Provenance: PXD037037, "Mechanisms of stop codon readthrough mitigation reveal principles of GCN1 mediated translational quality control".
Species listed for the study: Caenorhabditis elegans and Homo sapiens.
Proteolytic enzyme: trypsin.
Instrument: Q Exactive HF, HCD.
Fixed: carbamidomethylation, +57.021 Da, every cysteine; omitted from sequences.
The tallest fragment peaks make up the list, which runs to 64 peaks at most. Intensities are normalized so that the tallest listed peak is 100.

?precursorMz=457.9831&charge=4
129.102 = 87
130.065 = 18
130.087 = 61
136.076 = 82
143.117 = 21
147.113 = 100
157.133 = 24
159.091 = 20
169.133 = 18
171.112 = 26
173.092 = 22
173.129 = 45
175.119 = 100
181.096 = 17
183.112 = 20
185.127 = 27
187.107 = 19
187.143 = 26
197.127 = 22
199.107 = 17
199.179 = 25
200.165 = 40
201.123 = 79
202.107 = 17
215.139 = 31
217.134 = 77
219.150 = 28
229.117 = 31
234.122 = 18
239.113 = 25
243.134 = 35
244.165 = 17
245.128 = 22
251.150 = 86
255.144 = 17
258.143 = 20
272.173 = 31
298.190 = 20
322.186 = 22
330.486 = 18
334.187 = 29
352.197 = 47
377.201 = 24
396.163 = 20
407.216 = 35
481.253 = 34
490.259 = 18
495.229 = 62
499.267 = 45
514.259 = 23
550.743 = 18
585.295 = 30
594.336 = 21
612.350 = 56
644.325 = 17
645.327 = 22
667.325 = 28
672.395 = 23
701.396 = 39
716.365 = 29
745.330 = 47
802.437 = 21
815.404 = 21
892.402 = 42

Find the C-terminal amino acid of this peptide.
Lysine, K.

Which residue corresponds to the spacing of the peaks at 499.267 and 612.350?
The peaks are 113.083 apart, matching leucine or isoleucine (L/I) with residue mass 113.084.

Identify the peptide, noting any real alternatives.
LHTFIVEPFCAHTEK, 0.99

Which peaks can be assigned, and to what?
y1-H2O+ (129.10) | y1-NH3+ (130.09) | y1+ (147.11) | b2+ (251.15) | y2-H2O+ (258.14) | y8+++ (330.49) | b3-H2O+ (334.19) | b3+ (352.20) | y3+ (377.20) | b4-H2O+ (481.25) | y8++ (495.23) | b4+ (499.27) | y4+ (514.26) | y9-H2O++ (550.74) | y5+ (585.30) | b5-H2O+ (594.34) | b5+ (612.35) | y6+ (745.33) | y7+ (892.40)

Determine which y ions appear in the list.
y1, y3, y4, y5, y6, y7 and y8.

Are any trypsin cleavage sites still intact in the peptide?
No site was missed.

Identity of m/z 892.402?
Ion: y7+. m/z: 892.402. Corresponds to the last 7 residues (FCAHTEK), charge 1+.

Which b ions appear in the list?
b2, b3, b4 and b5.